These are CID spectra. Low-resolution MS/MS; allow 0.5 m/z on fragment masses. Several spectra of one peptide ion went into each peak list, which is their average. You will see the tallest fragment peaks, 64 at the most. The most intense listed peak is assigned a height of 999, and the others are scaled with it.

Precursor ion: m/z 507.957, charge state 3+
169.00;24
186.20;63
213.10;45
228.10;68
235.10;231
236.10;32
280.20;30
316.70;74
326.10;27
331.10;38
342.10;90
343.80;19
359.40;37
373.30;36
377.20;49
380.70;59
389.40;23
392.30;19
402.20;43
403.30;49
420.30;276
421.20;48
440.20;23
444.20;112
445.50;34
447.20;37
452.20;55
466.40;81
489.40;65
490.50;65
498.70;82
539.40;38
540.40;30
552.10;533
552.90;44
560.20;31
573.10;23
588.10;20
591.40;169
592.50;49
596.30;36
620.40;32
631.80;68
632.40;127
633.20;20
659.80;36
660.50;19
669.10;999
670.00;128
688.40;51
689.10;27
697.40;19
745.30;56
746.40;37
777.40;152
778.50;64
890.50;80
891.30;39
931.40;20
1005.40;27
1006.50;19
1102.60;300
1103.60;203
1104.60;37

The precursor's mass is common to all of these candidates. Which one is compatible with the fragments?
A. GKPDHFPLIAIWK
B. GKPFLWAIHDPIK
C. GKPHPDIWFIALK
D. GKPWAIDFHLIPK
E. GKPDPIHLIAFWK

GKPHPDIWFIALK, candidate C. Matched b and y fragment ions: 8 for A, 6 for B, 24 for C, 7 for D and 8 for E.

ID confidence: almost certain
Peaks accounted for: 669.10: y11^2+; 552.10: y9^2+; 1102.60: y9; 420.30: b4; 1103.60: y9 iso1; 591.40: y5; 777.40: y6; 444.20: y4; 466.40: b8^2+; 890.50: y7; 316.70: b6^2+; 631.80: b11^2+; 778.50: y6 iso1; 186.20: b2; 745.30: b7; 688.40: b12^2+; 592.50: y5 iso1; 421.20: b4 iso1; 402.20: b4-H2O; 331.10: y3; 596.30: b10^2+; 373.30: b7^2+; 620.40: y10^2+; 389.40: y6^2+; 931.40: b8